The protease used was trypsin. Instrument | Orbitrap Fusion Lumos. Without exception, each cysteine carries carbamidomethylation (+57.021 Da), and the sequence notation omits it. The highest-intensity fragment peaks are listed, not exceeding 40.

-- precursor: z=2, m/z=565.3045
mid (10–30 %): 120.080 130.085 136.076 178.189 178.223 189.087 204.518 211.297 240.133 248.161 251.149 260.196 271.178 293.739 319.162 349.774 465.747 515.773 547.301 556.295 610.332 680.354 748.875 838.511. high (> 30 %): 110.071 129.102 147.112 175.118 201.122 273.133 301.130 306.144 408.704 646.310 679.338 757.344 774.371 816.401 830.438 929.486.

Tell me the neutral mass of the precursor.
A neutral mass of 1128.594 Da follows from (m/z − 1.00728) × 2.

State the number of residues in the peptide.
It contains 10 residues.

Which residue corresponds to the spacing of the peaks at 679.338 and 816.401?
The spacing of 137.063 matches histidine (H), whose residue mass is 137.059.

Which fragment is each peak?
110.071 → imm H
129.102 → y1-18
130.085 → y1-17
147.112 → y1
201.122 → b2
248.161 → y2
408.704 → y7^2
515.773 → y9^2
556.295 → p-18^2
679.338 → y6
816.401 → y7
929.486 → y8

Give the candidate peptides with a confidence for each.
- VTLHICASTK | 0.99

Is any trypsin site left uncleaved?
The peptide contains none.

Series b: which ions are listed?
b2.

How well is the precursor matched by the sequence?
The error is -1.5 ppm relative to the theoretical m/z of 565.3053.

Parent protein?
Protein odr-4 homolog (ODR4, Q5SWX8), residues 136 to 145.